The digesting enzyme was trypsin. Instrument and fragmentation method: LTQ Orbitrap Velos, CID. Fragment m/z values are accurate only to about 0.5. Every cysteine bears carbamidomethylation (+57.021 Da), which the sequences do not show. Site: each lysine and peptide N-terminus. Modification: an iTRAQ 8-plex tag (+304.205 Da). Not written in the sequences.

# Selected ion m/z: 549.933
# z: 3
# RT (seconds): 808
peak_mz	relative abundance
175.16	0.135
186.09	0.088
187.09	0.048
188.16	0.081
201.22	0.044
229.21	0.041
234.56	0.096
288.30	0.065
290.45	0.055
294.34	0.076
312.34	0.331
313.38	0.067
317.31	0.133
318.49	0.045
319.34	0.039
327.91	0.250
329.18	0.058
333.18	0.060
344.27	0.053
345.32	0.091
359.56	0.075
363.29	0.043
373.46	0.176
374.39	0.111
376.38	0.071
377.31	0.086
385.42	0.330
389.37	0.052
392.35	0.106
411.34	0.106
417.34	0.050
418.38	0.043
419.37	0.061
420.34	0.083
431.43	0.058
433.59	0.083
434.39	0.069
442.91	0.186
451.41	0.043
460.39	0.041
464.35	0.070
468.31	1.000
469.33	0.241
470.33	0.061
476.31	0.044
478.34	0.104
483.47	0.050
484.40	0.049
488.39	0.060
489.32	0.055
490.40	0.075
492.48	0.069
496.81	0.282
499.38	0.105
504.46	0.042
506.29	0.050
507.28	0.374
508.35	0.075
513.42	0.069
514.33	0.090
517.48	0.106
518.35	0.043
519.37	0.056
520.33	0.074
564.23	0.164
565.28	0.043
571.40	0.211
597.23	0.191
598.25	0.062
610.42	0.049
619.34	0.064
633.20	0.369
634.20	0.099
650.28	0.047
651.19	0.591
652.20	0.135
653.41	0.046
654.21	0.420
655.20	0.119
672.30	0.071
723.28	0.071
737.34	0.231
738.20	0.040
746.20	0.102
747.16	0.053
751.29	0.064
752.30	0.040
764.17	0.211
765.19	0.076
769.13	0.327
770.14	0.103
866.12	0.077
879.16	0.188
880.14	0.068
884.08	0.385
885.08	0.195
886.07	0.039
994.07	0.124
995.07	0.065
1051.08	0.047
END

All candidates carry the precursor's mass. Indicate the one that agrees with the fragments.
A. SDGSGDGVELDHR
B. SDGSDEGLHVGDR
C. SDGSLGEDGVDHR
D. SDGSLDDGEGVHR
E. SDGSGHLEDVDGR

(D)
Number of matched b and y ions: 11 for A, 10 for B, 12 for C, 23 for D and 10 for E.

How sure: secure
Peak labels:
mz,ion
175.16,y(1)
234.56,y(4)(2+)
312.34,y(2)
327.91,y(6)(2+)
385.42,y(7)(2+)
411.34,y(3)
433.59,y(8)-18(2+)
442.91,y(8)(2+)
468.31,y(4)
469.33,y(4) M+1
499.38,y(9)(2+)
507.28,b(2)
508.35,b(2) M+1
564.23,b(3)
565.28,b(3) M+1
571.40,y(11)(2+)
597.23,y(5)
598.25,y(5) M+1
633.20,b(4)-18
634.20,b(4)-18 M+1
651.19,b(4)
652.20,b(4) M+1
654.21,y(6)
655.20,y(6) M+1
737.34,b(12)(2+)
746.20,b(5)-18
747.16,b(5)-18 M+1
764.17,b(5)
765.19,b(5) M+1
769.13,y(7)
770.14,y(7) M+1
879.16,b(6)
880.14,b(6) M+1
884.08,y(8)
885.08,y(8) M+1